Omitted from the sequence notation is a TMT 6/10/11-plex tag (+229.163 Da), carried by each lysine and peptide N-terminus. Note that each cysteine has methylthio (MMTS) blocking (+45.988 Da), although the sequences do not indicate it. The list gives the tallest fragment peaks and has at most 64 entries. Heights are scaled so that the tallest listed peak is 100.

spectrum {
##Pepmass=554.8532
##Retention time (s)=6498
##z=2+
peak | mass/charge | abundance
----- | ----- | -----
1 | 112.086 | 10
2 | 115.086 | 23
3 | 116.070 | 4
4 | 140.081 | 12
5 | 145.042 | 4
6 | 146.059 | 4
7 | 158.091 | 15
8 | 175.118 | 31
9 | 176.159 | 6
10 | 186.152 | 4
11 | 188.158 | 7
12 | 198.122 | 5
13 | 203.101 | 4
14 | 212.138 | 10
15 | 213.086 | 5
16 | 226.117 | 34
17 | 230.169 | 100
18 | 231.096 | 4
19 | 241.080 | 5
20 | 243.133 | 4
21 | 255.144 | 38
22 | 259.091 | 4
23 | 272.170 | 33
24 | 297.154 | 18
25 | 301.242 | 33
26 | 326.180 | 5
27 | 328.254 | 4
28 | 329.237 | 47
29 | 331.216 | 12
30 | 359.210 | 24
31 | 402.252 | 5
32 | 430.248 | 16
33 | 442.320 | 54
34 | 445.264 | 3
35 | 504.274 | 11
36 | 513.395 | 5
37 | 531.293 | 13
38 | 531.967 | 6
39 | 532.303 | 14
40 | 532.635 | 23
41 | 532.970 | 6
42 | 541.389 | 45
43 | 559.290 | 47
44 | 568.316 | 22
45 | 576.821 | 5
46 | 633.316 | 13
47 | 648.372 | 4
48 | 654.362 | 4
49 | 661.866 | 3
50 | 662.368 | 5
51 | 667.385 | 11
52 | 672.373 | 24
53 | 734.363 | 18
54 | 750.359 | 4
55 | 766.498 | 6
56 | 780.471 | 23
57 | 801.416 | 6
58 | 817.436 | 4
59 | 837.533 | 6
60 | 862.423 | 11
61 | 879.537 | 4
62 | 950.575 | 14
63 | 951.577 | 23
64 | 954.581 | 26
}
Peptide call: VLVPQAPR - near certain, 99%
Calculated mass: 1107.6967 Da; Error: -4.4 ppm; Explained intensity: 51%; Cleavages seen: 6 of 7; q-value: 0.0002; Stretches of unproven order: P4-Q5
Identified fragments:
R-NH3 immonium 112.09
y1-NH3 158.09
y1 175.12
whole tag 230.17
y2-NH3 255.14
y2 272.17
internal PQA 297.15
a1 301.24
y3-NH3 326.18
b1 329.24
b2 442.32
a3 513.40
b3 541.39
y5 568.32
y6 667.39
b5 766.50
y7 780.47
b6 837.53
Likely interfering peptide: EAELEGATEETVR/3 at m/z 554.95, with b2 430.25, y4 504.27, b3 559.29, y5 633.32, b4 672.37, y6 734.36, b5 801.42, y8 862.42

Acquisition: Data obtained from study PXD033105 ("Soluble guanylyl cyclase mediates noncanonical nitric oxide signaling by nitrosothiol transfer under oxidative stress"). Species listed for the study: Mus musculus and Rattus norvegicus. Digestion: trypsin. The peptides were measured on Q Exactive HF.